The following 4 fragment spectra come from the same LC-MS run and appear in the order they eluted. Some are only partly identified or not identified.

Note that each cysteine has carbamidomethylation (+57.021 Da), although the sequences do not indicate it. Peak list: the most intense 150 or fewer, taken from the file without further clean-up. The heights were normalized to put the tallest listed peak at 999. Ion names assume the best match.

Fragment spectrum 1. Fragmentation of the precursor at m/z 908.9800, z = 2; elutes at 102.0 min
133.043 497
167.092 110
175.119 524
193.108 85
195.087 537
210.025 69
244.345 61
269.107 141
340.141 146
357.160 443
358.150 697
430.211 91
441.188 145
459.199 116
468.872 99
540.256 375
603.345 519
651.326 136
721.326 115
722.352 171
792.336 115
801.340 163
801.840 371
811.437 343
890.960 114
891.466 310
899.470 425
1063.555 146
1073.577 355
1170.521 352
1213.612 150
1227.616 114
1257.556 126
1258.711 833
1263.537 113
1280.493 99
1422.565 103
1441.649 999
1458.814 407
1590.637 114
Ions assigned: 167.092 a2+, 175.119 y1+, 195.087 b2+, 340.141 b3-H2O+, 358.150 b3+, 441.188 b4-H2O+, 459.199 b4+, 540.256 b5-H2O+, 603.345 y5+, 811.437 y14++, 899.470 precursor-H2O++, 1073.577 y9+, 1213.612 b11+, 1258.711 y11+, 1458.814 y13+
Peptide matches:
* GHYTVGKELIDTVLDR picked at isotope +1, 90%
Modifications: none

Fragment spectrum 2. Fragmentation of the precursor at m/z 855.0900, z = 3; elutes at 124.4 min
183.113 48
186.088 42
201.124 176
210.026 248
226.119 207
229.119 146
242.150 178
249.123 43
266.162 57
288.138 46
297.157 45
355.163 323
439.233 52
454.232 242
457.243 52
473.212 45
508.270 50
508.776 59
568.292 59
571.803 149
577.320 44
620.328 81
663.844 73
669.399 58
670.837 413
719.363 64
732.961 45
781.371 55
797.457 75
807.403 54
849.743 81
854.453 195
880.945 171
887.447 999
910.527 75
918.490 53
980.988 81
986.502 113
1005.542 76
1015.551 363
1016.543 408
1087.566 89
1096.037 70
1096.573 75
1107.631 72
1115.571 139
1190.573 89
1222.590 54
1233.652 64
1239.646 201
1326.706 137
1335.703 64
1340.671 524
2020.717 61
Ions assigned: 186.088 b2+, 266.162 y2-H2O+, 473.212 b4+, 571.803 y10++, 620.328 y11++, 663.844 y12++, 807.403 y14++, 880.945 y15++, 980.988 y17++, 1005.542 y9+, 1096.037 y19++, 1239.646 y11+, 1326.706 y12+
Peptide matches:
* ANWTETVFTWSPHGSYLSTIHK picked at isotope +1, 90%
Modifications: none
Protein: Eukaryotic translation initiation factor 3 subunit B (eif-3.B, Q9XWI6)
Protein's organism: Caenorhabditis elegans

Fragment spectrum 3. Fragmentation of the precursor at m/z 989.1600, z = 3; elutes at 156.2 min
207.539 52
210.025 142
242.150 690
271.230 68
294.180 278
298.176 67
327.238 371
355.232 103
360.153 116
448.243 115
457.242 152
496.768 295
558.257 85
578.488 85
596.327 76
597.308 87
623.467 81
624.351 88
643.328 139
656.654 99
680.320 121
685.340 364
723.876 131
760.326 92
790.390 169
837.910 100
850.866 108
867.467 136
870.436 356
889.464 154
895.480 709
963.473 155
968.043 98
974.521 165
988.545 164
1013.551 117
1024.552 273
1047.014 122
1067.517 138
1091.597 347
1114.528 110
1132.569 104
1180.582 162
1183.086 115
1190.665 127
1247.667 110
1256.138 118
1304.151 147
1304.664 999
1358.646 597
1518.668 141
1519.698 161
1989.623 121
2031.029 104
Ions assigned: 294.180 y2+, 298.176 internal SPL, 448.243 b8++, 457.242 y3+, 496.768 b9++, 558.257 y8-NH3++, 624.351 b12++, 643.328 y4+, 685.340 b6+, 790.390 y5+, 850.866 y13-NH3++, 889.464 y6+, 895.480 b8+, 974.521 b9-H2O+, 1091.597 b10+, 1114.528 y8-H2O+, 1190.665 b11+, 1247.667 b12+, 1358.646 y10+, 1518.668 y11+
Peptide matches:
* RSPLACPLPVVGQACPEENVFWYFK picked at isotope +1, 98%
Modifications: only the fixed ones
Protein: Uncharacterized protein (CELE_F52A8.1, Q20637)
Protein's organism: Caenorhabditis elegans

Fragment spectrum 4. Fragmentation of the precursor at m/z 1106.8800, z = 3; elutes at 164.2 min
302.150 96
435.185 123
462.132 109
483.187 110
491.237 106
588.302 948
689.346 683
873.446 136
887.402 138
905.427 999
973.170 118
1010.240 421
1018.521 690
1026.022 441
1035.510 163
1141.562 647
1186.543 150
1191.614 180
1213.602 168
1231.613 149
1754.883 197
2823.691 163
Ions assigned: 302.150 b3-H2O+, 435.185 b4+, 491.237 y5+, 588.302 y6+, 689.346 y7+, 887.402 y9-H2O+, 905.427 y9+, 1018.521 y10+, 1035.510 b19-NH3++, 1141.562 b21-H2O++, 1213.602 y12-H2O+, 1231.613 y12+, 1754.883 b16+
Peptide matches:
* ATFDVTLEVENHLTALSNMNVISETPTADGK picked at isotope +1, 80%
* ATFDVTLEVENHLTALSN[+0.9840]MNVISETPTADGK, 5%
Either deamidation, or the instrument picked a heavier isotope.
Protein: Puromycin-sensitive aminopeptidase (pam-1, Q4TT88)
Protein's organism: Caenorhabditis elegans

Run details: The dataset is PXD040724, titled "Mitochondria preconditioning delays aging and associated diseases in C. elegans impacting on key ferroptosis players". The sample originates from Caenorhabditis elegans. The study asks whether mild iron depletion, through frataxin silencing or the iron chelator bipyridine, protects C. elegans against hypoxia-, age- and proteotoxicity-induced neuromuscular decline, possibly by counteracting ferroptosis. Proteomics of worm lysates was used to examine the mechanism. About 4000 worms per sample lysed with a TissueLyser II, in-solution tryptic digestion, micro-SPE clean-up, LC-MS/MS on a Q Exactive. The proteins were cleaved with trypsin. The instrument in this experiment was Q Exactive.